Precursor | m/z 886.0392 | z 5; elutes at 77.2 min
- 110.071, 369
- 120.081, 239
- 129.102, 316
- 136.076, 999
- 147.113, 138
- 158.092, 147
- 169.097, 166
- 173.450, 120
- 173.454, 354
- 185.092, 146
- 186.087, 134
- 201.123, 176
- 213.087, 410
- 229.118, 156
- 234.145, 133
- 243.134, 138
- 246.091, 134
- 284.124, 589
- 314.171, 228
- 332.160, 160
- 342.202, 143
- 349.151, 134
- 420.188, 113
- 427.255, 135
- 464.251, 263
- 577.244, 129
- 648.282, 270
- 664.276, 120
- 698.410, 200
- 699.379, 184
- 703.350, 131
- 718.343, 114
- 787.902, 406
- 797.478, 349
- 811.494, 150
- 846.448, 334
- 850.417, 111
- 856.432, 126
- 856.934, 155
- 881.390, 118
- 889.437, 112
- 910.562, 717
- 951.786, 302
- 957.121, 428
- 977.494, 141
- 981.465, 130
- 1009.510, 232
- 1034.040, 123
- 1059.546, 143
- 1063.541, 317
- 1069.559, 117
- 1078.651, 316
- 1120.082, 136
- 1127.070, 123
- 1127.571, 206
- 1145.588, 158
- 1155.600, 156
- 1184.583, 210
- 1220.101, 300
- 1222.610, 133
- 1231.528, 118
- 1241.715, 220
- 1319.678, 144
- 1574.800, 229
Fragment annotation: y1 at 147.113, y2 at 234.145, y6 at 699.379, y7 at 846.448, y8 at 1009.510, y11 at 1319.678, y14 at 1574.800, y14^2+ at 787.902, y15^2+ at 856.432, y17^2+ at 977.494, y18^2+ at 1034.040, y19^2+ at 1069.559, y20^2+ at 1127.070, y21^2+ at 1184.583, y22^2+ at 1220.101, y26^3+ at 951.786, b6 at 698.410, b7 at 797.478, b8 at 910.562, b10 at 1078.651, b11 at 1241.715, y1-18 at 129.102, internal NA-28 at 158.092, internal PA at 169.097, internal PD-28 at 185.092, internal NA at 186.087, internal IS at 201.123, internal PD at 213.087, internal VE at 229.118, internal EL at 243.134, internal APD at 284.124, internal AIE at 314.171, internal PAY at 332.160, internal VEL at 342.202, internal AIEI at 427.255, internal PAYM(ox)NA at 664.276, immonium H at 110.071, immonium F at 120.081, immonium Y at 136.076, y15^2+ isotope at 856.934, y20^2+ isotope at 1127.571
Proposed peptides:
1) VKVELEVLPAYM(ox)NAPDAMADDAIEIHPGTPNVYFTNHISK, probability 60%
2) VKVELEVLPAYMNAPDAM(ox)ADDAIEIHPGTPNVYFTNHISK, probability 35%
Species: Sulfurospirillum multivorans; Measured neutral mass: 4425.160 Da

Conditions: Organisms in this study: Sulfurospirillum multivorans and Sulfurospirillum cavolei NBRC 109482. Recorded for this sample: material: cells; extract: crude extract, short SDS gel cleanup. Digest: trypsin. Peptides were fragmented with HCD and the spectra were recorded on Orbitrap Fusion.